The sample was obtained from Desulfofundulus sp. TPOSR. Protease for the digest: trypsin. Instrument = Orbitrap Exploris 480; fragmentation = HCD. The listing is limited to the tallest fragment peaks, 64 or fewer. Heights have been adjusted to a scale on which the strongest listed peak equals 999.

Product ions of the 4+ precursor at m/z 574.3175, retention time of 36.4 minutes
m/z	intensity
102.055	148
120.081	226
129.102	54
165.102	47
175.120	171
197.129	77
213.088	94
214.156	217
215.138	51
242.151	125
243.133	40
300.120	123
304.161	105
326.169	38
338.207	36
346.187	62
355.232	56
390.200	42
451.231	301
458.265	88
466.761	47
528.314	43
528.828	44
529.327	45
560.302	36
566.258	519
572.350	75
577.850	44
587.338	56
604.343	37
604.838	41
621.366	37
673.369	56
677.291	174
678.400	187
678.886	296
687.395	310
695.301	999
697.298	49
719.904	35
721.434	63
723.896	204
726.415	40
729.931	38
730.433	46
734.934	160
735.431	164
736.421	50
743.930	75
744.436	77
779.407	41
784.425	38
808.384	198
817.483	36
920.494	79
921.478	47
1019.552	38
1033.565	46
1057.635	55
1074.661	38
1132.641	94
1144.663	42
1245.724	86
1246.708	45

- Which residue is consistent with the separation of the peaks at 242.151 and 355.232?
  With a residue mass of 113.084, leucine or isoleucine (L/I) matches the gap of 113.081.

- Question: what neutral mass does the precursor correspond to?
  First m/z − 1.00728, then × 4: 2293.241 Da.

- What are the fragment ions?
  175.120 (y1), 304.161 (y2), 451.231 (y3), 566.258 (y4), 695.301 (y5), 808.384 (y6), 921.478 (y7), 242.151 (b2), 355.232 (b3), 1074.661 (b9), 687.395 (b12++), 743.930 (b13++), 677.291 (y5-H2O), 338.207 (b3-NH3), 1057.635 (b9-NH3), 528.828 (b9-H2O++), 529.327 (b9-NH3++), 1144.663 (b10-NH3), 572.350 (b10-H2O++), 621.366 (b11-NH3++), 678.886 (b12-NH3++), 734.934 (b13-H2O++), 735.431 (b13-NH3++), 214.156 (a2), 213.088 (int(PD)), 215.138 (int(LE-CO)), 243.133 (int(LE)), 300.120 (int(SPD)), 326.169 (int(PDL)), 102.055 (imm. E), 120.081 (imm. F), 744.436 (b13++ 13C)

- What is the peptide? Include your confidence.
  QILVEKHLISPDLLEN(+0.98)FER, probability 0.99

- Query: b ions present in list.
  b2, b3, b9, b12 and b13.

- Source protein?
  Protein-arginine kinase (mcsB, A0A6N7IQW2, Desulfofundulus thermobenzoicus), residues 87 to 105.

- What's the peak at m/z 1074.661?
  m/z 1074.661 is b9: the first 9 residues (QILVEKHLI), charge 1+.